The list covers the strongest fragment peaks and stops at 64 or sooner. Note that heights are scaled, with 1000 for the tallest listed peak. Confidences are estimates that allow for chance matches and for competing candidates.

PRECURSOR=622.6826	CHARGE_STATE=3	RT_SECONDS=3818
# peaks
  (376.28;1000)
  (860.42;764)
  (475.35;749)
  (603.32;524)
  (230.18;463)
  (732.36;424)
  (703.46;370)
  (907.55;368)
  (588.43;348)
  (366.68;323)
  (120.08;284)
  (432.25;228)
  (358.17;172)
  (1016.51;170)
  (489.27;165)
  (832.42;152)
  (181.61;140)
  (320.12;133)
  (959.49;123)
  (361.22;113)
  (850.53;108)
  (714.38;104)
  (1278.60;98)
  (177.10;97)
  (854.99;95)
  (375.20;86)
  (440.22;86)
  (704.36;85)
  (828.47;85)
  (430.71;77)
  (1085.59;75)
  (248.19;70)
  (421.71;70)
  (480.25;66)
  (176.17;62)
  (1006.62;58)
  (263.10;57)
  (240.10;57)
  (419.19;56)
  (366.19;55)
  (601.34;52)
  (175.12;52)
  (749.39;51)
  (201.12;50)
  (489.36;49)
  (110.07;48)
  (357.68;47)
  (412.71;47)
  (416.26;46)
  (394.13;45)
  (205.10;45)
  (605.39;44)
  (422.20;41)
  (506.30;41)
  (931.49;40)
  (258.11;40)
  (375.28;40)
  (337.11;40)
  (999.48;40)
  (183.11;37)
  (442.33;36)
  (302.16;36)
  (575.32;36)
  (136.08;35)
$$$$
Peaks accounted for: 376.28 is y1; 860.42 is b6; 475.35 is y2; 603.32 is b4; 732.36 is b5; 703.46 is y4; 907.55 is y6; 588.43 is y3; 120.08 is imm. F; 432.25 is b2; 1016.51 is b8; 489.27 is b3; 832.42 is a6; 320.12 is int(GFD); 959.49 is b7; 361.22 is b1; 850.53 is y5; 1278.60 is b10; 177.10 is int(GF-CO); 704.36 is a5; 1006.62 is y7; 263.10 is int(FD); 240.10 is int(EQ-H2O); 205.10 is int(GF); 931.49 is a7; 258.11 is int(EQ); 999.48 is b8-NH3; 575.32 is a4
Sequence: [+229.1629]-MAGNEQVGFDLVK[+229.1629]
Probability correct: 99%
Chemical formula: C77[13C]8H138N18[15N]2O24S
Monoisotopic mass: 1865.0123 Da
Mass error: +7.3 ppm
Explained intensity: 70%
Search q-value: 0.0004
Protein: Deoxyribose-phosphate aldolase (deoC, Q8XB36)
Termini: one end was not made by the enzyme

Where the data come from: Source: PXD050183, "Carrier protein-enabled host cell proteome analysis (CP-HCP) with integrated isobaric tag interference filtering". Sample species: Escherichia coli. The study tests how a high-abundance recombinant protein (BSA) interferes with quantification of E. coli host cell proteins in TMT-multiplexed carrier-proteome experiments. It compares MS2 and MS3 (SPS with real-time search) acquisition methods and introduces an interference detection channel to flag co-isolation and co-fragmentation. Recorded for this sample: strain: DH5-alpha; material: cell lysate digest; medium: LB broth. The digesting enzyme was trypsin. Spectra from Orbitrap Fusion, fragmentation method HCD.